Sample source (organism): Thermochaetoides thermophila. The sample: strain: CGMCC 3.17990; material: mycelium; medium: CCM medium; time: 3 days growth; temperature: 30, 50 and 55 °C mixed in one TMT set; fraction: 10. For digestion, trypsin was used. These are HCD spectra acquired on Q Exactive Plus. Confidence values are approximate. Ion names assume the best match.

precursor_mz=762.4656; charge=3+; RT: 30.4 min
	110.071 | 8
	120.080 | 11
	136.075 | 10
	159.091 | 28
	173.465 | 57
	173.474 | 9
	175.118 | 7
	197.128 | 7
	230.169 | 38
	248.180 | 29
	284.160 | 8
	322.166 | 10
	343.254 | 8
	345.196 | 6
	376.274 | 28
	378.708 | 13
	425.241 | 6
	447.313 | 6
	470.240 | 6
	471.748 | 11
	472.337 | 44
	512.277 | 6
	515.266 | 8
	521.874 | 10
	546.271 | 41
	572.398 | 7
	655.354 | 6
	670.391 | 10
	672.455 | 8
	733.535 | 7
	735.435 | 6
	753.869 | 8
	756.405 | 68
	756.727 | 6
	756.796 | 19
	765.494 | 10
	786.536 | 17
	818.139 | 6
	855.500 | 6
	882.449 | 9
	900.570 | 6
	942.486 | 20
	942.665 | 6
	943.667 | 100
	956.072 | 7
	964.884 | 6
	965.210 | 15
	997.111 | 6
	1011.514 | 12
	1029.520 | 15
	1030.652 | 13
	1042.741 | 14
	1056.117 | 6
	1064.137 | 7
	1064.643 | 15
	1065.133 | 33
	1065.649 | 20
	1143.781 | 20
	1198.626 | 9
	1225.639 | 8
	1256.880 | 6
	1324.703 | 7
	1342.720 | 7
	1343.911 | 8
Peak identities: 159.091 immonium W; 197.128 internal VP; 230.169 tag ion; 345.196 b1; 376.274 y1; 472.337 y4++; 521.874 y5++; 546.271 b3; 572.398 y6++; 672.455 y8++; 733.535 y2; 756.405 b5; 756.796 precursor-NH3+++; 765.494 y9++; 942.486 b6; 943.667 y4; 1011.514 b7-H2O; 1029.520 b7; 1042.741 y5; 1143.781 y6; 1225.639 b9-H2O; 1256.880 y7; 1324.703 b10-H2O; 1342.720 b10; 1343.911 y8
Shortlist:
* (+229.16)-DSNPLWSITVPLK(+229.16)K(+229.16) | 99%
Modifications: a TMT 6/10/11-plex tag on the N-terminus, a TMT 6/10/11-plex tag on K13 and a TMT 6/10/11-plex tag on K14; Cleavages seen: 10 of 13; Source protein: Glucoamylase (CTHT_0002240, G0RZA2); Taxon: Chaetomium thermophilum; Precursor neutral mass: 2284.375 Da